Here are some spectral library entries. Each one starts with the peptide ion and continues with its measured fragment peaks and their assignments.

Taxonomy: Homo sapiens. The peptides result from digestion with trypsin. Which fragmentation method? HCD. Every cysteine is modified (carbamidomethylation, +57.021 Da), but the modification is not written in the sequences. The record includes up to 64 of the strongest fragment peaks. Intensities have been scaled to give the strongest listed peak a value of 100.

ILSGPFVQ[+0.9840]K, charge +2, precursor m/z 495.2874
[143.118]=3
[147.113]=9 = y1
[155.118]=8
[173.128]=9 = int LS-CO
[175.119]=6
[187.144]=4
[197.128]=10
[199.180]=46 = a2
[201.123]=5 = int LS
[203.121]=7
[215.139]=7
[217.134]=4
[226.118]=3
[227.175]=16 = b2
[244.166]=8
[249.097]=4
[251.150]=4
[258.145]=3 = y2-H2O
[261.155]=5
[276.155]=4 = y2
[296.196]=4 = b3-H2O
[303.178]=10
[314.207]=4 = b3
[361.186]=6
[366.176]=3
[375.223]=5 = y3
[389.183]=8 = int SGPF
[460.262]=6
[470.240]=3
[472.225]=3
[477.242]=14
[488.252]=9
[522.268]=3
[523.281]=5
[531.288]=8
[532.262]=4
[533.282]=3
[559.343]=5
[561.290]=4
[563.049]=6
[576.313]=6
[581.265]=3
[605.808]=5
[617.293]=3
[619.345]=8 = y5
[619.807]=4
[620.318]=3
[621.333]=4
[621.844]=7
[630.361]=7
[670.341]=5
[676.363]=14 = y6
[694.351]=4
[706.410]=4
[718.387]=8
[721.418]=5
[731.400]=5
[746.402]=5
[761.383]=7
[763.398]=100 = y7
[773.389]=3
[793.420]=5
[858.475]=4 = y8-H2O
[876.482]=25 = y8
Reliability: almost certain

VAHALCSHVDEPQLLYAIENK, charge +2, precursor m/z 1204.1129
[110.072]=27 = imm H
[129.103]=24 = y1-H2O
[147.113]=7 = y1
[209.104]=15 = int AH
[226.120]=23 = int PQ
[235.109]=9 = int YA
[243.135]=7 = int IE
[244.130]=11 = y2-NH3
[261.157]=50 = y2
[308.173]=57 = b3
[337.151]=10 = int EPQ-H2O
[339.204]=19 = int PQL
[348.193]=11 = int LYA
[351.216]=9 = a4
[355.162]=11 = int EPQ
[372.189]=32 = y3-H2O
[379.210]=49 = b4
[390.200]=27 = y3
[452.288]=6 = int PQLL
[464.300]=8 = a5
[492.295]=23 = b5
[503.284]=28 = y4
[545.761]=5 = b10++
[574.322]=37 = y5
[610.283]=13 = b11++
[637.786]=7
[638.287]=8
[652.328]=15 = b6
[658.808]=11 = b12++
[667.320]=8
[686.390]=9 = int PQLLYA
[694.327]=11
[708.842]=17
[713.832]=5 = b13-H2O++
[714.332]=8 = b13-NH3++
[722.839]=100 = b13++
[728.269]=7
[737.387]=32 = y6
[739.356]=10 = b7
[750.864]=6
[765.385]=13
[770.372]=6 = b14-H2O++
[779.382]=71 = b14++
[835.923]=39 = b15++
[848.424]=15 = a8
[850.474]=11 = y7
[858.410]=8 = b8-H2O
[876.419]=24 = b8
[912.397]=6
[917.457]=8 = b16++
[947.492]=9 = a9
[952.972]=7 = b17++
[963.555]=6 = y8
[975.486]=19 = b9
[1049.453]=8
[1090.514]=37 = b10
[1188.667]=17 = y10
[1191.566]=6 = a11
[1219.557]=49 = b11
[1317.715]=5 = y11
[1432.742]=7 = y12
[1444.667]=8 = b13
[1557.748]=7 = b14
[1670.849]=6 = b15
Reliability: almost certain

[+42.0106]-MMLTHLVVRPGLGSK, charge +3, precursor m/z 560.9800
[110.071]=26 = imm H
[120.081]=57
[129.102]=85 = y1-H2O
[130.086]=14 = y1-NH3
[133.086]=47
[136.075]=50
[143.118]=11
[146.063]=34 = a1
[147.113]=43 = y1
[157.134]=45
[159.092]=14
[173.128]=11
[174.058]=10 = b1
[175.119]=15
[177.112]=25
[185.129]=49
[187.144]=10
[199.180]=11
[200.139]=44
[201.123]=25
[215.138]=12
[217.136]=36
[226.154]=10
[228.134]=14 = int GLG
[239.114]=32
[244.165]=28
[245.129]=11
[251.151]=11
[262.139]=13
[264.170]=11
[298.212]=24
[305.098]=41 = b2
[323.207]=14
[352.197]=26 = int LTH
[374.172]=11
[388.243]=11
[396.189]=10
[418.182]=12 = b3
[421.921]=13 = y12+++
[459.616]=28 = y13+++
[497.295]=28
[503.297]=31 = y14+++
[503.631]=45 = y14+++ iso1
[513.326]=26 = y10++
[548.357]=10
[566.367]=72
[581.856]=84 = y11++
[595.299]=40
[632.378]=100 = y12++
[675.346]=33
[688.923]=87 = y13++
[708.382]=39
[714.416]=12
[727.920]=43
[754.442]=86 = y14++
[768.431]=29
[773.373]=14
[788.426]=37
[813.490]=31 = y8
[864.476]=27
[912.555]=70 = y9
[939.526]=31
[1025.631]=44
[1026.657]=29
Reliability: almost certain